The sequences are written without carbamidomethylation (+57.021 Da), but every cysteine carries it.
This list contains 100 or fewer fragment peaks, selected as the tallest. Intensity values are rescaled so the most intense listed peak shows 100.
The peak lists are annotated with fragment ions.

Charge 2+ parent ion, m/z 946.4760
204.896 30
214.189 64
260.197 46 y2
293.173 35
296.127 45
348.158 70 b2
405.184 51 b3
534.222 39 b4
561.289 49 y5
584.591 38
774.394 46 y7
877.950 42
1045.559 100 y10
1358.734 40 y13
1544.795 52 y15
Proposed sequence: M(+15.99)K(+72.02)GEVDVSLANVEGDLK (prob. 40%)
Measured neutral mass: 1890.937 Da

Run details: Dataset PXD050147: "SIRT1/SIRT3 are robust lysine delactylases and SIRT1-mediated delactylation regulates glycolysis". The sample comes from Homo sapiens. Recorded for this sample: strain: HepG2; material: cells; health: hepatoblastoma; genotype: wild type; extract: lysine lactylation peptide enrichment (pan anti-Kla). The proteins were cleaved with trypsin. Measured on Q Exactive HF (HCD).